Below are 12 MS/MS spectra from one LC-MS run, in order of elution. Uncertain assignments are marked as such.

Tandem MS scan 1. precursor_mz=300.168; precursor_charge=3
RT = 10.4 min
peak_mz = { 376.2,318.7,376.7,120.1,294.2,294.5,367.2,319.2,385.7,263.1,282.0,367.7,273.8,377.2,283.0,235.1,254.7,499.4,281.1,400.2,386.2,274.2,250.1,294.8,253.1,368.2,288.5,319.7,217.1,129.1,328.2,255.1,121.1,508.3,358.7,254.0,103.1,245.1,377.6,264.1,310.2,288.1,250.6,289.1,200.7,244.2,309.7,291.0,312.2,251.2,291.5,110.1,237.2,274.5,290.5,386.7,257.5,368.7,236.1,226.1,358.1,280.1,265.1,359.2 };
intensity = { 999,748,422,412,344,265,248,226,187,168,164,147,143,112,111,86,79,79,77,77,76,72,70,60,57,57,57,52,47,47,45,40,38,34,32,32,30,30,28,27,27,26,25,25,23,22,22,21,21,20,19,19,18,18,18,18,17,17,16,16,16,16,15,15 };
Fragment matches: 120.1 is imm F; 129.1 is y1-H2O; 235.1 is a2; 244.2 is y2; 263.1 is b2; 294.2 is parent-H2O^3; 318.7 is y5^2; 328.2 is b5^2; 367.2 is y6-H2O^2; 376.2 is y6^2
Call: FDHVRPK, probability 90%
PTMs: none
Calculated monoisotopic mass: 897.4821 Da
Cleavages seen: 3 of 6
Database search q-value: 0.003
Protein match: Histidinol dehydrogenase (hisD, Q8G4S9)
Precursor neutral mass: 897.482 Da

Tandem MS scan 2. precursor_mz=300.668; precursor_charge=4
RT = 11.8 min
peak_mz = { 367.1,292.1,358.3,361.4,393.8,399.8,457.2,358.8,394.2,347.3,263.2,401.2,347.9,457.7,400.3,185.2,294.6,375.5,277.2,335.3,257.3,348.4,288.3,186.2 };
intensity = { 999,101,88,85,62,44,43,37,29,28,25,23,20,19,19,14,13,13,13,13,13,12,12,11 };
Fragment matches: 361.4 is y9-NH3^3 or y9-H2O^3; 367.1 is y9^3; 399.8 is y6^2
Call: TGKDERPQIR, probability 95%
PTMs: none
Calculated monoisotopic mass: 1198.6418 Da
Cleavages seen: 2 of 9
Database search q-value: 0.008
Protein match: Aminopeptidase (Blon_2423, B7GP82)
Precursor neutral mass: 1198.643 Da

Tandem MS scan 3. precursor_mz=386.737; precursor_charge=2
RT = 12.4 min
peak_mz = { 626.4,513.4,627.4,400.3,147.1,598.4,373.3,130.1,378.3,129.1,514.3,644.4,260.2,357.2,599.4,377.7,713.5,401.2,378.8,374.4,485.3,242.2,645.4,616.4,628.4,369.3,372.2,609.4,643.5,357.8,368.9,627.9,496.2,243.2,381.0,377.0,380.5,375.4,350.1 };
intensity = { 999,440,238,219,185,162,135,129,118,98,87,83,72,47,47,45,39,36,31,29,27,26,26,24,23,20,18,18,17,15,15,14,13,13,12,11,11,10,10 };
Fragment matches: 129.1 is a1 or y1-H2O; 130.1 is y1-NH3; 147.1 is y1; 242.2 is y2-H2O; 260.2 is y2; 373.3 is y3; 374.4 is y3 M+1; 377.7 is parent-H2O^2; 400.3 is b4; 401.2 is b4 M+1; 513.4 is b5; 514.3 is b5 M+1; 598.4 is y6-H2O or a6; 616.4 is y6; 626.4 is b6; 627.4 is b6 M+1
Call: RGGELLK, probability 70%; anything else, probability 30%
Precursor neutral mass: 771.459 Da

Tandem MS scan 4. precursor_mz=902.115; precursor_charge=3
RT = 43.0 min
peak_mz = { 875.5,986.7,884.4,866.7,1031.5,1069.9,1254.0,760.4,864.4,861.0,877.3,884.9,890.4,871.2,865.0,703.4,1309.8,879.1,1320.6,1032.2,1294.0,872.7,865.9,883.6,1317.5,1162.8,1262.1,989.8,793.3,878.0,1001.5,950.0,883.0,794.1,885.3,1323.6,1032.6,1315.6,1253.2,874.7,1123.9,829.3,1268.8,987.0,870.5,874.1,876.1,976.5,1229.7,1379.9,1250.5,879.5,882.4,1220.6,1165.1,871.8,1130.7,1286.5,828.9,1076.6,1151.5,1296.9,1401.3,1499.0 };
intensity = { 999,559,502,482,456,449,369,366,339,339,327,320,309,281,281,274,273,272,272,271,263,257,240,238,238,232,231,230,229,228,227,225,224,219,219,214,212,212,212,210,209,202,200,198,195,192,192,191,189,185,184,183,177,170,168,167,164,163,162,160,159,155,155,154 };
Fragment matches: -
Call: unidentified
Precursor neutral mass: 2703.323 Da

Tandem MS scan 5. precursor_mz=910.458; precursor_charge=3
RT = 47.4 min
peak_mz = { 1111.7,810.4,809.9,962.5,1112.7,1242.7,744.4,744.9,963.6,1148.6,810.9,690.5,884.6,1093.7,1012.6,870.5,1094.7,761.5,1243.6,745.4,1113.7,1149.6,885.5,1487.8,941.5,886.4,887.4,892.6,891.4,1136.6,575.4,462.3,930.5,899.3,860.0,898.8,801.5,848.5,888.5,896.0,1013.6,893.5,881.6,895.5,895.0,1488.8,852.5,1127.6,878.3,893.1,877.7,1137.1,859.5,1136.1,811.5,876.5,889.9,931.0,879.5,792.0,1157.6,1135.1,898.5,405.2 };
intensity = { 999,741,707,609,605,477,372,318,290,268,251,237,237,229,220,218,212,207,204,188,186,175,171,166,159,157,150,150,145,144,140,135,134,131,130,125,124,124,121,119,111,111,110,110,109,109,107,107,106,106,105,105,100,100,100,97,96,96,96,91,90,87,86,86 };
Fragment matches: 405.2 is y4; 462.3 is y5; 575.4 is y6; 690.5 is y7; 744.4 is y15^2; 761.5 is y8; 809.9 is y16^2; 848.5 is y9; 852.5 is b10-H2O; 859.5 is y17^2; 870.5 is b10; 884.6 is b18^2; 895.0 is y18^2; 930.5 is y19^2; 941.5 is b11 or b20^2; 962.5 is y11; 963.6 is y11 M+1; 1012.6 is b12; 1013.6 is b12 M+1; 1093.7 is b13-H2O; 1111.7 is b13; 1112.7 is b13 M+1; 1136.1 is y23^2; 1148.6 is y12; 1149.6 is y12 M+1; 1242.7 is b14; 1487.8 is y15; 1488.8 is y15 M+1
Call: GASGSVLNAIAAVMPELWGGSADLGGSNK, probability 99%
PTMs: none
Calculated monoisotopic mass: 2728.3490 Da
Cleavages seen: 14 of 28
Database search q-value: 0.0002
Protein match: Transketolase (Blon_1096, B7GQV6)
Precursor neutral mass: 2728.352 Da

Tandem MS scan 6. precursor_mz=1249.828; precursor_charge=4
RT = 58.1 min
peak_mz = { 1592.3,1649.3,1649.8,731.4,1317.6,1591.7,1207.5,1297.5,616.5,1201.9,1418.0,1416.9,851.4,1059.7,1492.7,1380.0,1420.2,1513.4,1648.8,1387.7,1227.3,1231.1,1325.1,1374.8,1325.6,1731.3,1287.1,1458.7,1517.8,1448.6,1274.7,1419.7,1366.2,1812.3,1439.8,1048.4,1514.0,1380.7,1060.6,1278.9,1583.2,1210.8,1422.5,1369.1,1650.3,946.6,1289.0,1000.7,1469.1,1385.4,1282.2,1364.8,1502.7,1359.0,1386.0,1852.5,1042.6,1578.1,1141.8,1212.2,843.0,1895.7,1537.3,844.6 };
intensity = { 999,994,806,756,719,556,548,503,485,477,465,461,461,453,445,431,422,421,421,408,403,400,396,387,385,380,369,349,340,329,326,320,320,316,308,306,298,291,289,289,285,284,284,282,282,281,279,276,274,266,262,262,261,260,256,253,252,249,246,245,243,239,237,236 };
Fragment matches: -
Call: no confident match
Precursor neutral mass: 4995.283 Da

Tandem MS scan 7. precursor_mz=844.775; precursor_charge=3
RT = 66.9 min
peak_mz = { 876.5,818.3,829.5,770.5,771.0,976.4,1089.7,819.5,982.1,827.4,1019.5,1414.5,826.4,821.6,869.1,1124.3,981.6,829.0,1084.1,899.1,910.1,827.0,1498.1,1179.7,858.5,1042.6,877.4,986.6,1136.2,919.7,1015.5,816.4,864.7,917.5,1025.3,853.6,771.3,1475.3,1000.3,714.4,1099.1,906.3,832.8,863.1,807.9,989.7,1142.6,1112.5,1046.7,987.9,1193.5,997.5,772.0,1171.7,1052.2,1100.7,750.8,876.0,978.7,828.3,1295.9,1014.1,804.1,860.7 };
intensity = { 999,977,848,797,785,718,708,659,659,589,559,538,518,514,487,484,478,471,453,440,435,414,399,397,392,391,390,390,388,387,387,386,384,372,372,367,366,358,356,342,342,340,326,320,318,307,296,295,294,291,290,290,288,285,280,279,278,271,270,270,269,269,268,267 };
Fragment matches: -
Call: no confident match
Precursor neutral mass: 2531.303 Da

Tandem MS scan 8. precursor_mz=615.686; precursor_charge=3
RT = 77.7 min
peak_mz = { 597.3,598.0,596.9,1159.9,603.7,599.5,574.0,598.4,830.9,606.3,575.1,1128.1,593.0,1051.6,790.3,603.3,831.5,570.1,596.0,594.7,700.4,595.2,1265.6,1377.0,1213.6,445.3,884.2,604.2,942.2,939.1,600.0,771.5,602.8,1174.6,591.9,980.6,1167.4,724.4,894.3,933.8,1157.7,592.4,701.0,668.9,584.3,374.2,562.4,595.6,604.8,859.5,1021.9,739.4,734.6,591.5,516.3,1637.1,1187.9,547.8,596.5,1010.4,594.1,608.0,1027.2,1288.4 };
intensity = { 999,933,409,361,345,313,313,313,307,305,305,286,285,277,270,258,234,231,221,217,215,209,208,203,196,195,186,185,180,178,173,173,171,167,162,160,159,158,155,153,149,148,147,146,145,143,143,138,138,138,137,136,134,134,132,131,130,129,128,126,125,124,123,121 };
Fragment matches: -
Call: no peptide assigned
Precursor neutral mass: 1844.036 Da

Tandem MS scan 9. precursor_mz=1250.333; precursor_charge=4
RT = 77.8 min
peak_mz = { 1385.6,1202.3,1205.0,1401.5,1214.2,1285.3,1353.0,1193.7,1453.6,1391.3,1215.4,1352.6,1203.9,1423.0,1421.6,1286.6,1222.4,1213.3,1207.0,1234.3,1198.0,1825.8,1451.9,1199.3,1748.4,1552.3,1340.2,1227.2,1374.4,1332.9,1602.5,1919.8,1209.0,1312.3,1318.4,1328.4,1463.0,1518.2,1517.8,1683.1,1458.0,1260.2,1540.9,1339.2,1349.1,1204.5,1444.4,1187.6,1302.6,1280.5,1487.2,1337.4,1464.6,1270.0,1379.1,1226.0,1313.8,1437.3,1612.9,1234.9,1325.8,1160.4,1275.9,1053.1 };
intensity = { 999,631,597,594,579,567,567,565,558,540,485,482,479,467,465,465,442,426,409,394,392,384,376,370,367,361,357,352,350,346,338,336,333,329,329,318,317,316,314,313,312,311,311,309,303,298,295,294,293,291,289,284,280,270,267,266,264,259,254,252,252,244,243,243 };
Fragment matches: -
Call: not identified
Precursor neutral mass: 4997.303 Da

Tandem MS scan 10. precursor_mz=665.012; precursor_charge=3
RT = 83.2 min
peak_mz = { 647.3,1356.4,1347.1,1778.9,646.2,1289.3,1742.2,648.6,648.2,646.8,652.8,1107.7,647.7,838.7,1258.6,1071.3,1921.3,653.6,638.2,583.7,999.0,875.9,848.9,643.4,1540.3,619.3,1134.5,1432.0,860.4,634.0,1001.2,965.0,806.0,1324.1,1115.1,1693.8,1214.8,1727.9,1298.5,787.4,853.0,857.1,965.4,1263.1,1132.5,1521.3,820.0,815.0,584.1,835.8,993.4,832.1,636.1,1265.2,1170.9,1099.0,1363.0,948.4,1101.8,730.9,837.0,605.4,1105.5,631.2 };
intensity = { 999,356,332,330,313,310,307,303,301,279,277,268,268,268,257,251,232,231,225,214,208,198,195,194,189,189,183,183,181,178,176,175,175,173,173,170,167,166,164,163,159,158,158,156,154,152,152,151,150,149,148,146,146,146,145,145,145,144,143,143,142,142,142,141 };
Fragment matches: -
Call: no reliable match
Precursor neutral mass: 1992.014 Da

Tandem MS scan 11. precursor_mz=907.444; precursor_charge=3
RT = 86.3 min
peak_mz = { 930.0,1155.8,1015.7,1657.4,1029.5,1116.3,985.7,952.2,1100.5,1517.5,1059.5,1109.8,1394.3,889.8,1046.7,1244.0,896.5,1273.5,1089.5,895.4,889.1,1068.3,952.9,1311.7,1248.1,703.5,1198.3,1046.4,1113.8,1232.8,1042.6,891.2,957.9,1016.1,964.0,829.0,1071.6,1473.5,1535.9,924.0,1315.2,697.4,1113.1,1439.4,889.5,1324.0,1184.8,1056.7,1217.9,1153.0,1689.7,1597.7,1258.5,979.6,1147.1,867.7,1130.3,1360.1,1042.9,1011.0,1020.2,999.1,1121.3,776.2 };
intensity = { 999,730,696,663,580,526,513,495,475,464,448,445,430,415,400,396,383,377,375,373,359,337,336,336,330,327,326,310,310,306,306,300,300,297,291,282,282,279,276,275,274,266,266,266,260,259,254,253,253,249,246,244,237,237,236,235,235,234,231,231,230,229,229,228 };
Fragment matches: 776.2 is y7; 891.2 is y8; 964.0 is b22-H2O^2; 1059.5 is y10 or b12; 1100.5 is b25^2; 1116.3 is y11; 1155.8 is y24^2; 1258.5 is y13; 1273.5 is b28^2
Call: AGNPAGARPAVPNSSDAAGPADALASMQR, probability 85%; anything else, probability 15%
PTMs: none
Calculated monoisotopic mass: 2719.3096 Da
Cleavages seen: 7 of 28
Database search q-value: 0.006
Precursor neutral mass: 2719.310 Da

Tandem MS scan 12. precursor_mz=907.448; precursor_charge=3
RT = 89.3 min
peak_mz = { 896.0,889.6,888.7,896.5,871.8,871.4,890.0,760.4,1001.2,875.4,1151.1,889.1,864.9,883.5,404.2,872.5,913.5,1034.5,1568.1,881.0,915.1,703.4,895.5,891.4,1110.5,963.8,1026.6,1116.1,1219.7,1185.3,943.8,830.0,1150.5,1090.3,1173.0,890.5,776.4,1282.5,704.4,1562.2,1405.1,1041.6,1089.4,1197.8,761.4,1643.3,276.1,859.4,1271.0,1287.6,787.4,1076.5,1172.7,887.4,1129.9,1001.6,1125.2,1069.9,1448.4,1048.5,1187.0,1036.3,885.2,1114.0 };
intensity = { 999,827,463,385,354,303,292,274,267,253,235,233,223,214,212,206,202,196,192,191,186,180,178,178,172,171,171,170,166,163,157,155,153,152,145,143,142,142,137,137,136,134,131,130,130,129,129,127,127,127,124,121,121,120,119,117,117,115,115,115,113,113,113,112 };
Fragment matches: -
Call: unknown
Precursor neutral mass: 2719.322 Da

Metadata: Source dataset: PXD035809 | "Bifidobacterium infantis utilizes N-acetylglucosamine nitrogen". The study covers Bifidobacterium longum subsp. infantis and Bifidobacterium longum subsp. infantis ATCC 15697 = JCM 1222 = DSM 20088. The study tests whether Bifidobacterium longum subsp. infantis can use the nitrogen in N-acetylglucosamine (NAG), an amino sugar residue of human milk oligosaccharides, as a nitrogen source. The type strain was grown in modified MRS with complex nitrogen, L-cysteine only, or L-cysteine plus NAG, in triplicate. Some cultures carried 15N-labeled NAG or 15N-labeled L-cysteine so that incorporation into the proteome could be tracked and compared. Recorded for this sample: strain: ATCC 15697 (UMA 272); material: cells; medium: modified MRS with L-cysteine 0.03% only; time: mid-exponential phase. The proteins underwent trypsin digestion. Instrument | Orbitrap Fusion. Fragment m/z values are accurate only to about 0.5.